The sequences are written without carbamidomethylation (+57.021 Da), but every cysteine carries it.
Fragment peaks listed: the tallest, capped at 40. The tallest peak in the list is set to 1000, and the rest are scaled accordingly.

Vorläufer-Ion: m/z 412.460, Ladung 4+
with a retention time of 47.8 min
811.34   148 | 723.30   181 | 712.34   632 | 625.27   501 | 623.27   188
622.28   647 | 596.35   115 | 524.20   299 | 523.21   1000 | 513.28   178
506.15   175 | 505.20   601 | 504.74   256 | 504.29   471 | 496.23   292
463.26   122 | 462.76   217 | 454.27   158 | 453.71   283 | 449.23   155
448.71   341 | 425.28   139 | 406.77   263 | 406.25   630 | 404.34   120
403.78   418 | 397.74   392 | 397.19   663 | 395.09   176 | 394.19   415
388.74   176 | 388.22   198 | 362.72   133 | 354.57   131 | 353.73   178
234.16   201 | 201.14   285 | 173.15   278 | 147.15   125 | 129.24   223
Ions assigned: y(1) +K (147.15), y(2) +S (234.16), y(3) +C (394.19), y(4) +E (523.21), y(5) +V (622.28), y(6) +T (723.30), b(8)²⁺ (362.72), b(9) +S (811.34), b(9)²⁺ (406.25), b(11)²⁺ +LT (513.28), b(8)-H2O²⁺ (353.73), b(9)-H2O²⁺ (397.19), b(11)-H2O²⁺ (504.29), y(4) 13C (524.20), y(5) 13C (623.27)
Match: KGGGLHSSSLTVECSK, probability 0.99
Modifications: only the fixed ones
Molecular formula: C67H115N21O25S
Share of listed intensity explained: 45%
Backbone bonds with an ion: 8 of 15
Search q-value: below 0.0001
Neutral mass: 1645.811 Da
Stretches of unproven order: K1-S8

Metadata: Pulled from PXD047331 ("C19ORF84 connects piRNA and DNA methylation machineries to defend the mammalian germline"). The sample comes from Mus musculus. The peptides come from proteins digested with trypsin. The mass spectrometer used was Orbitrap Fusion Lumos, with HCD as the fragmentation method. Low-resolution MS/MS; allow 0.5 m/z on fragment masses.